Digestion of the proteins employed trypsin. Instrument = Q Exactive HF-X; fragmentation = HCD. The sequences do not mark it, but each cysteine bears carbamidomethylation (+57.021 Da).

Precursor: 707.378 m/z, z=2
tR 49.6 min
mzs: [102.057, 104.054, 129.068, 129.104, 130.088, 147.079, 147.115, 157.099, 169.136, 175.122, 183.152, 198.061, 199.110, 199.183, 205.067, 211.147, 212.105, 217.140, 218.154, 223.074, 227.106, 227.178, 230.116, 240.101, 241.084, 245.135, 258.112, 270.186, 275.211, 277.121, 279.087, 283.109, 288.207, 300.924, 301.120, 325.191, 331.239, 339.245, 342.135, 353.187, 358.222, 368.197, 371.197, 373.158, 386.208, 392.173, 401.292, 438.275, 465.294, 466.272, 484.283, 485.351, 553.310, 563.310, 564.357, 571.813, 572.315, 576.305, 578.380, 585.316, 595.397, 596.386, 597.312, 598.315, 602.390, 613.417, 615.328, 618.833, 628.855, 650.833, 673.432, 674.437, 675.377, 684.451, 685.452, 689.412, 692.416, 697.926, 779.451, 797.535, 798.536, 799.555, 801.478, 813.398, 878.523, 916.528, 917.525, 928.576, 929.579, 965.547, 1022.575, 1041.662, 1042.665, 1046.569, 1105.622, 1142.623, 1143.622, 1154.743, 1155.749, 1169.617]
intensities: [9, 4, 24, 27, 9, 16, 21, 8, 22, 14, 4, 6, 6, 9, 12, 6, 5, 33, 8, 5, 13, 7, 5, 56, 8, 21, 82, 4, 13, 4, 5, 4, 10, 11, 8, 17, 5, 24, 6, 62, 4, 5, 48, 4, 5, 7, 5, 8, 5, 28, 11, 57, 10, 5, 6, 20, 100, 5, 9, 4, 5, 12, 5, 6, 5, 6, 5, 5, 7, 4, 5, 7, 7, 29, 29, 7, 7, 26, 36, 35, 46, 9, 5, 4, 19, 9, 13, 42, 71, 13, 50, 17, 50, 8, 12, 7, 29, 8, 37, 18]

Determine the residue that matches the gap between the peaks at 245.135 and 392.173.
Difference 147.038, in line with methionine (M) with oxidation (residue mass 147.035).

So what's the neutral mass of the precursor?
Subtract 1.00728 from the m/z and multiply the result by 2: 1412.741 Da.

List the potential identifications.
LMM[+15.9949]GSVSQYIIR
Conf.: confident

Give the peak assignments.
{"y9+": 1022.575, "y6+": 779.451, "a2+": 217.140, "b2+": 245.135, "y7+": 878.523, "y10+": 1169.617, "y1+": 175.122, "y8+": 965.547, "y2+": 288.207, "y10-CH4SO++": 553.310, "y5+": 692.416, "parent-CH4SO++": 675.377, "b3+": 392.173, "y4+": 564.357, "y3+": 401.292, "y11-CH4SO++": 618.833, "y10-H2O++": 576.305, "y10++": 585.316, "imm M": 104.054, "y11++": 650.833}
Likely co-fragmented peptide: VGLPEDQASALLAK/2 at m/z 706.40, with y1+ 147.115, b2+ 157.099, y2+ 218.154, b3+ 270.186, y3+ 331.239, y7+ 673.432, y11+ 1142.623